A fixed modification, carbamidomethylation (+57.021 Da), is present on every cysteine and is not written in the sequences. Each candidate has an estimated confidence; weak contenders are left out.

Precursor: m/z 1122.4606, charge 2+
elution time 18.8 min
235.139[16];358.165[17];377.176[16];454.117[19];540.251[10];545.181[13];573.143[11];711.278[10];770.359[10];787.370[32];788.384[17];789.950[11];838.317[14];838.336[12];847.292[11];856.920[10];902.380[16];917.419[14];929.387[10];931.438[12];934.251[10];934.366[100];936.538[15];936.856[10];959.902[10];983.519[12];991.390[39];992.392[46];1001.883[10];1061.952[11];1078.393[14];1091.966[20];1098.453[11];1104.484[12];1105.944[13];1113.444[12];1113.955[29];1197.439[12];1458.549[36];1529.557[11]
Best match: VYNPQNAEDDM(+15.99)IEM(+15.99)EEER, probability 0.90
PTMs: oxidation on M11 and oxidation on M14 | Mass error: +3.2 ppm | From protein: Nucleobindin-2 (Nucb2, P81117) | Residues the ladder does not order: V1-Y2, P4-A7, E8-D10, M11-I12, E13-R18
Assigned peaks:
235.139[16] <unassigned>;358.165[17] <unassigned>;377.176[16] <b3>;454.117[19] <unassigned>;540.251[10] <unassigned>;545.181[13] <unassigned>;573.143[11] <unassigned>;711.278[10] <unassigned>;770.359[10] <b7-NH3>;787.370[32] <b7>;788.384[17] <unassigned>;789.950[11] <unassigned>;838.317[14] <y6>;838.336[12] <unassigned>;847.292[11] <unassigned>;856.920[10] <unassigned>;902.380[16] <unassigned>;917.419[14] <unassigned>;929.387[10] <unassigned>;931.438[12] <unassigned>;934.251[10] <unassigned>;934.366[100] <y15²⁺>;936.538[15] <unassigned>;936.856[10] <unassigned>;959.902[10] <unassigned>;983.519[12] <unassigned>;991.390[39] <y16²⁺>;992.392[46] <unassigned>;1001.883[10] <unassigned>;1061.952[11] <unassigned>;1078.393[14] <unassigned>;1091.966[20] <unassigned>;1098.453[11] <y8>;1104.484[12] <unassigned>;1105.944[13] <unassigned>;1113.444[12] <p-H2O²⁺>;1113.955[29] <p-NH3²⁺>;1197.439[12] <unassigned>;1458.549[36] <unassigned>;1529.557[11] <unassigned>

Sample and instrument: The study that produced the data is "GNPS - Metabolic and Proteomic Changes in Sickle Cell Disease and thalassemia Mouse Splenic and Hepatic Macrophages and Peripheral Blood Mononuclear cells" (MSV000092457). Taxonomy: Mus musculus. Sample conditions: material: spleen macrophages; health: beta-thalassemia; genotype: Hbbth3/+ (heterozygous beta1/beta2 globin deletion). Proteins were cut into peptides with trypsin. These spectra were measured on timsTOF Pro 2.